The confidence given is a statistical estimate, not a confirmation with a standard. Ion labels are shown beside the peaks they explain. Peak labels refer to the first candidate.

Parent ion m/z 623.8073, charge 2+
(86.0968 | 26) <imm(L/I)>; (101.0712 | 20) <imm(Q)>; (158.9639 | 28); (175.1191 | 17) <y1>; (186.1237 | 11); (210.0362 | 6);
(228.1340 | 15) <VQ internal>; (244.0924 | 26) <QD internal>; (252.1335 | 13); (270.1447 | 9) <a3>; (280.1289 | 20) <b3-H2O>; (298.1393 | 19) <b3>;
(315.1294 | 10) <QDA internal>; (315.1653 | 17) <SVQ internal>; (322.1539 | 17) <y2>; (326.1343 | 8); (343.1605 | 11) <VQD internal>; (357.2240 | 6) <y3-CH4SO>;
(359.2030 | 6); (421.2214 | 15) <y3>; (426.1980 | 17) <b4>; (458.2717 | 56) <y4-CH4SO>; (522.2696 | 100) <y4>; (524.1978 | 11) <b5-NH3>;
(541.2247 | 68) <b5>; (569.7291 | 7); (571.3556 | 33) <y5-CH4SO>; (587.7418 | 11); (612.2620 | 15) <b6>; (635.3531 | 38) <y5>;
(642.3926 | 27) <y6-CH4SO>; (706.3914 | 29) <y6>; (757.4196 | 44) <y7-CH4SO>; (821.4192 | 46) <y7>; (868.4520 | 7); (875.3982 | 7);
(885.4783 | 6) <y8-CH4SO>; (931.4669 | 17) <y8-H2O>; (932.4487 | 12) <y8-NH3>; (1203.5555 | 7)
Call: [-17.0265]-QSVQDAITVM[+15.9949]R [99%]
Formula: C51H87N15O19S
Calculated mass: 1245.6023 Da
Precursor error: -1.8 ppm
Explained intensity: 87%
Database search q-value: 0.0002
From protein: DUF1512 domain-containing protein (NVIE_007830, A0A060HP75)
Location: 342-352
Precursor neutral mass: 1245.600 Da

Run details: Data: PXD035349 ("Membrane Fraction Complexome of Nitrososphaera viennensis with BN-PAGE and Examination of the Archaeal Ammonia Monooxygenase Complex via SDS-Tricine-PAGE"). Source species: Nitrososphaera viennensis EN76. Conditions of this sample: strain: EN76; material: membrane fraction; medium: freshwater medium with ammonium chloride and pyruvate; setting: continuous bioreactor culture; extract: n-dodecyl-beta-D-maltoside solubilised membrane proteins, gel bands. Protein cleavage by trypsin. Data acquired on Q Exactive HF. Note that fragments of known charge are reported as if singly charged.